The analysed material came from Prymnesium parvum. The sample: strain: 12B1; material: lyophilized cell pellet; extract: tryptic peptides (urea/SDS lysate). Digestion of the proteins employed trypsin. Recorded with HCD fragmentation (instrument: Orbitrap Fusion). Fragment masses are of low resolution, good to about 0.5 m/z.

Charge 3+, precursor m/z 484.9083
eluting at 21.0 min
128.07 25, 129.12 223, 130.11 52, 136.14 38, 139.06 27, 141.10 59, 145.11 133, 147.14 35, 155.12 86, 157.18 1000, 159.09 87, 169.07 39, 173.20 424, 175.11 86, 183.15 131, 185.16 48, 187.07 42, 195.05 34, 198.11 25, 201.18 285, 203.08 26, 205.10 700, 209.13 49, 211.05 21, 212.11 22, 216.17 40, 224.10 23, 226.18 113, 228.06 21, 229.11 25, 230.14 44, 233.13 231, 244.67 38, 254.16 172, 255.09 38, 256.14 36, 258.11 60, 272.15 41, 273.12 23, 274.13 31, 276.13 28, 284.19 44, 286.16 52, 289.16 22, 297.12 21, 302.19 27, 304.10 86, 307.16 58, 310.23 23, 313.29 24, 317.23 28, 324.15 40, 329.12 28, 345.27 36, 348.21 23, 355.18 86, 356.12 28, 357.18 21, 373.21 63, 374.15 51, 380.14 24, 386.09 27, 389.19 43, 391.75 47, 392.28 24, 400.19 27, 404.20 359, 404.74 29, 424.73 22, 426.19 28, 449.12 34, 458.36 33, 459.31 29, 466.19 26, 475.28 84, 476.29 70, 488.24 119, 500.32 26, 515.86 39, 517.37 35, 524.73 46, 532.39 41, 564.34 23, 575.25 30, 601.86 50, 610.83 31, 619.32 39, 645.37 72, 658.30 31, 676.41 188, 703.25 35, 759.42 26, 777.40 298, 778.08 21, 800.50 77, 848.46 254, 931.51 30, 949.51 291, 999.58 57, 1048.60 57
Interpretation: TMATVTATGSKPC[Carbamidomethyl]K
Assignment confidence: high
Competing matches: none in contention
Calculated mass: 1451.7112 Da
Share of listed intensity explained: 35%
Backbone bonds with an ion: 10 of 13
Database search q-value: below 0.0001
Protein: cGMP-dependent protein kinase (AB1Y20_003883, A0AB34J666)
Protein positions: 534-547
Organism: Prymnesium parvum
Measured neutral mass: 1451.703 Da
Residues whose order the peaks leave open: T1-M2, A7-G9
Fragment assignments: a2 = 205.10, y3 = 404.20, y7 or b8 = 777.40, y9 = 949.51, y8 = 848.46, b2 = 233.13, y1-H2O = 129.12, b3 = 304.10, y9++ = 475.28, y2 = 307.16, y10 = 1048.60, b3-H2O = 286.16, y4 = 532.39, y5 = 619.32, y1 = 147.14, y12++ = 610.83, a3 = 276.13, y8++ = 424.73